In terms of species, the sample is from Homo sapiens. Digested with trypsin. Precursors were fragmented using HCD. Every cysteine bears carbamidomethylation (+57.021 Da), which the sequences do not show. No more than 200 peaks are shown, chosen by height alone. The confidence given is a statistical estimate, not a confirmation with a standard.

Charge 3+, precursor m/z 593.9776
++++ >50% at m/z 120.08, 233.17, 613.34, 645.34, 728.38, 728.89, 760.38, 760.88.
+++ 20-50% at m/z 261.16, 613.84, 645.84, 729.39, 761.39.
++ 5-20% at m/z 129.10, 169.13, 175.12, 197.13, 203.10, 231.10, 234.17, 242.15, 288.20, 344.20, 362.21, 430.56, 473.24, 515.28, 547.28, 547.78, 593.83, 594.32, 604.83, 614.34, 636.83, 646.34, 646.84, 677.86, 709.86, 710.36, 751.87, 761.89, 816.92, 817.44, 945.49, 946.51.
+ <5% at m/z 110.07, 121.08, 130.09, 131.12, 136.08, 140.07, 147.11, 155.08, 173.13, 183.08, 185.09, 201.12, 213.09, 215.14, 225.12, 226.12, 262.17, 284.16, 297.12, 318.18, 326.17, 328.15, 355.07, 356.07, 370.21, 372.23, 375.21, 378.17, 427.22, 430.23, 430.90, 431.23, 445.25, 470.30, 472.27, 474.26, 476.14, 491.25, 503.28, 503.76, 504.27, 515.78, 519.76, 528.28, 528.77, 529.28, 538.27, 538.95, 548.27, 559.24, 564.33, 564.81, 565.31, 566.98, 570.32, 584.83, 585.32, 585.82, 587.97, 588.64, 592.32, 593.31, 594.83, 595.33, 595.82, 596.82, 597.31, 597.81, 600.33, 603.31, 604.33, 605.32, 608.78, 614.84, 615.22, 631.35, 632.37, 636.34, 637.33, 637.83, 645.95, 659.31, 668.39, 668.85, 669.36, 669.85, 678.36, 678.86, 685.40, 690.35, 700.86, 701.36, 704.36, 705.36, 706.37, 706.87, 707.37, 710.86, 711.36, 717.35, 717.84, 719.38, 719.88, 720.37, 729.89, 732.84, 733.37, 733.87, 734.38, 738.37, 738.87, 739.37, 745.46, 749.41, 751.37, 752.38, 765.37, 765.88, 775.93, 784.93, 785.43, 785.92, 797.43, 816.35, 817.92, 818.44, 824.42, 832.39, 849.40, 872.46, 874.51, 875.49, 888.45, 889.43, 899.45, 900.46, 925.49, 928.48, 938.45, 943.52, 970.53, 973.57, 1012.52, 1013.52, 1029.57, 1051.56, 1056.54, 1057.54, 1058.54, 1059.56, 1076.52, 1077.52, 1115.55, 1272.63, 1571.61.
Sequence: FITEPVSGAEM(+15.99)GTLRR (0.99)
PTMs: oxidation on M11
Molecular formula: C76H126N22O25S
Monoisotopic mass: 1778.8985 Da
Precursor error: +7.0 ppm
Bond coverage: 9 of 15
Taxon: Homo sapiens
Observed mass: 1778.911 Da
Fragment ions:
- F immonium, 120.08
- F immonium M+1, 121.08
- int. PV-CO, 169.13
- y1, 175.12
- int. PV, 197.13
- int. TE-CO, 203.10
- int. TE-H2O, 213.09
- int. IT, 215.14
- int. TE, 231.10
- a2, 233.17
- a2 M+1, 234.17
- b2, 261.16
- b2 M+1, 262.17
- int. PVS, 284.16
- int. EPV, 326.17
- int. TEP, 328.15
- b3-H2O, 344.20
- b3, 362.21
- y6++, 375.21
- b4-H2O, 473.24
- b4, 491.25
- y9++, 503.76
- y10-CH4SO++, 515.28
- y10-CH4SO++ M+1, 515.78
- y10-H2O++, 538.27
- y10++, 547.28
- y10++ M+1, 547.78
- y10++ M+2, 548.27
- y11-CH4SO++, 564.81
- y11-CH4SO++ M+1, 565.31
- p-H2O+++, 587.97
- y11++, 596.82
- y12-CH4SO++, 613.34
- y12-CH4SO++ M+1, 613.84
- y12-CH4SO++ M+2, 614.34
- y12-H2O++, 636.34
- y12-NH3++, 636.83
- y12-NH3++ M+1, 637.33
- y12-NH3++ M+2, 637.83
- y12++, 645.34
- y12++ M+1, 645.84
- y12++ M+2, 646.34
- y12++ M+3, 646.84
- y13-CH4SO++, 677.86
- y13-CH4SO++ M+1, 678.36
- y13-CH4SO++ M+2, 678.86
- y13-H2O++, 700.86
- y13-H2O++ M+1, 701.36
- y13++, 709.86
- y13++ M+1, 710.36
- y13++ M+2, 710.86
- y13++ M+3, 711.36
- y14-CH4SO++, 728.38
- y14-CH4SO++ M+1, 728.89
- y14-CH4SO++ M+2, 729.39
- y14-CH4SO++ M+3, 729.89
- y6, 749.41
- y14-H2O++, 751.37
- y14-NH3++, 751.87
- y14-NH3++ M+1, 752.38
- y14++, 760.38
- y14++ M+1, 760.88
- y14++ M+2, 761.39
- y14++ M+3, 761.89
- y15++, 816.92
- y10-NH3, 1076.52
- y10-NH3 M+1, 1077.52
- y12-NH3, 1272.63